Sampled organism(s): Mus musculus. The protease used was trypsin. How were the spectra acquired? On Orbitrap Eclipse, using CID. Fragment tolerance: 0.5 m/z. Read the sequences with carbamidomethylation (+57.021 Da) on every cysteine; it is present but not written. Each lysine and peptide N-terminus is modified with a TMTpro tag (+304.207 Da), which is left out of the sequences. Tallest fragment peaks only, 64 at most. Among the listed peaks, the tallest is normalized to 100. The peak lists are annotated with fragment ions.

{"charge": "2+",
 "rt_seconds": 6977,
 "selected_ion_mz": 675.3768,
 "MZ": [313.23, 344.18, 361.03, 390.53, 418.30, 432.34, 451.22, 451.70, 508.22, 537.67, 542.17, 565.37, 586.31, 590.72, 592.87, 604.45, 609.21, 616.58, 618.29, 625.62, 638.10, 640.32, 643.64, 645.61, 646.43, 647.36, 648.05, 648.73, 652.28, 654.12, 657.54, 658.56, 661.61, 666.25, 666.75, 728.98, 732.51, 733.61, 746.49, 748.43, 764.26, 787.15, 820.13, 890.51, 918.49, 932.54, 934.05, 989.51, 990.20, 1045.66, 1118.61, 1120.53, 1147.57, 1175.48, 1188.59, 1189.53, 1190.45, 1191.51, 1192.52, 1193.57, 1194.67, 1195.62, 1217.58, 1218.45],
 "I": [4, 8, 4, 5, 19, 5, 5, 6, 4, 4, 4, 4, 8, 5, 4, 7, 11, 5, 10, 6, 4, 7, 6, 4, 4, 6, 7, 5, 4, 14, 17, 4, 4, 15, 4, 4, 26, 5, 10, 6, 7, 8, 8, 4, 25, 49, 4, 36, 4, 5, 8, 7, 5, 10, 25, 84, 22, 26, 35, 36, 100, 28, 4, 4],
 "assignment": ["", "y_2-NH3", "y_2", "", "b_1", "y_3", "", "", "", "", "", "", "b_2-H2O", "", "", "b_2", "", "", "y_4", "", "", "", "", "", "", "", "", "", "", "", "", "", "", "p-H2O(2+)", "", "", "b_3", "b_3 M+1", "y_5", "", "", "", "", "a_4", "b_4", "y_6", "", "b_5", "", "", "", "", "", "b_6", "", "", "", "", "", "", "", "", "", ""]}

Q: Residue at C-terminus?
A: Arginine, written R.

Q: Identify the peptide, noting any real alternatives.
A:
1. LWQWAWR	0.99

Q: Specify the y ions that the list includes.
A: y2, y3, y4, y5 and y6.

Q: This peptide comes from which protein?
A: Phosphoribosylformylglycinamidine synthase (Pfas, Q5SUR0), residues 1303 to 1309.

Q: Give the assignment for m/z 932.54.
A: m/z 932.54 corresponds to y_6, i.e. the last 6 residues (WQWAWR), charge 1+.

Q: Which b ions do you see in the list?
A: b1, b2, b3, b4, b5 and b6.